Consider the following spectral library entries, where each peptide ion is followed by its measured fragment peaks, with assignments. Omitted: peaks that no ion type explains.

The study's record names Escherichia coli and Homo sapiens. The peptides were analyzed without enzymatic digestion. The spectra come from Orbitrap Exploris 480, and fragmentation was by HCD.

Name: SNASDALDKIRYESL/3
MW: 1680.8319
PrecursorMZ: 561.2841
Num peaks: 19
132.102 39 y1+
136.076 100 Imm-Y
159.077 19 AS internal
185.056 33 b2-NH3+
201.124 27 y2-H2O+
202.083 83 b2+
219.133 22 y2+
256.093 19 b3-NH3+
274.103 28 ASD internal
604.339 36 y10++
661.854 49 y11++
667.341 37 y5+
705.369 59 y12++
740.886 81 y13++
780.424 44 y6+
789.394 32 y14-NH3++
908.521 38 y7+
1023.548 64 y8+
1136.633 21 y9+
Chance of being right: 0.99

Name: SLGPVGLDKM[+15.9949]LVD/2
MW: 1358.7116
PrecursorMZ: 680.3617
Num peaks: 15
173.129 100 a2+
201.124 51 b2+
233.113 25 y2+
254.150 17 GPV internal
258.145 14 b3+
551.796 9 y10++
603.321 9 y5-H2O+
610.358 11 PVGLDK internal
736.356 10 y6+
842.465 14 y8-CH4SO+
867.497 18 b9+
906.461 31 y8+
1014.530 17 b10+
1127.615 14 b11+
1159.609 10 y11+
Chance of being right: 0.99

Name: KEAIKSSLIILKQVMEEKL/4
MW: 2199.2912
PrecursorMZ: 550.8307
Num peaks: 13
132.102 100 y1+
240.135 66 b2-H2O+
242.186 32 y2-H2O+
260.197 43 y2+
389.247 48 y3+
442.267 33 b4+
615.863 32 y10++
616.365 37 y10++ iso1
649.318 57 y5+
672.394 43 y11++
748.389 57 y6+
876.453 39 y7+
970.594 35 b9+
Chance of being right: 0.99